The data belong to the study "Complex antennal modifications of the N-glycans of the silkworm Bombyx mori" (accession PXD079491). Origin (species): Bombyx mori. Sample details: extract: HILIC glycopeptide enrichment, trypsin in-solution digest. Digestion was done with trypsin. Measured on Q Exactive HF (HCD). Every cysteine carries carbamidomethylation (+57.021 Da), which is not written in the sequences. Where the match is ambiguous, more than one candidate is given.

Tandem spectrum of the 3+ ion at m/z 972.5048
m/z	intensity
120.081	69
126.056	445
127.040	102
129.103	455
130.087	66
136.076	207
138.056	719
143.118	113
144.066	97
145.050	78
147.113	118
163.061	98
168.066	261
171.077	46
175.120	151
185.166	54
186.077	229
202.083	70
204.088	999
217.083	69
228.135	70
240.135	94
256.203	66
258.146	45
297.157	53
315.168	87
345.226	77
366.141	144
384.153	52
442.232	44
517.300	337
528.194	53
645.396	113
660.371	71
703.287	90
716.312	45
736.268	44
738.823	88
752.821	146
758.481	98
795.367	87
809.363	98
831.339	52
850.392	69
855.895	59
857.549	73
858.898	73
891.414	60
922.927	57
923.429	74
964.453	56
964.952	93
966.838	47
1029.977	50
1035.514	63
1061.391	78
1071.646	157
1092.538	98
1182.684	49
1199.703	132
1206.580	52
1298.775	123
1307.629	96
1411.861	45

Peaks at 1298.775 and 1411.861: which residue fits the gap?
For a gap of 113.086, the match is leucine or isoleucine (L/I), with residue mass 113.084.

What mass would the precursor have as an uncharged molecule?
2914.493 Da, the result of (m/z minus 1.00728) times 3.

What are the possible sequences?
1. KEAEEEDDDKSEVIVQVDVLKPSSVK (almost certain)

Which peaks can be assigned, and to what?
129.103 = y1-H2O, 130.087 = y1-NH3, 147.113 = y1, 240.135 = b2-H2O, 258.146 = b2, 442.232 = internal VQVD, 517.300 = y5, 645.396 = y6, 703.287 = b12²⁺, 716.312 = b6, 752.821 = b13²⁺, 758.481 = y7, 809.363 = b14²⁺, 831.339 = b7, 850.392 = b15-NH3²⁺, 857.549 = y8, 858.898 = b15²⁺, 922.927 = b16²⁺, 923.429 = b16²⁺ M+1, 1029.977 = b18²⁺, 1061.391 = b9, 1071.646 = y10, 1182.684 = y11-NH3, 1199.703 = y11, 1298.775 = y12, 1411.861 = y13

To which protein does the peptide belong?
Uncharacterized protein (A0A8R2ATU7), residues 575 to 600 (other genes whose proteins hold it: 1).

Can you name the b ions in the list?
b2, b6, b7, b9, b12, b13, b14, b15, b16 and b18.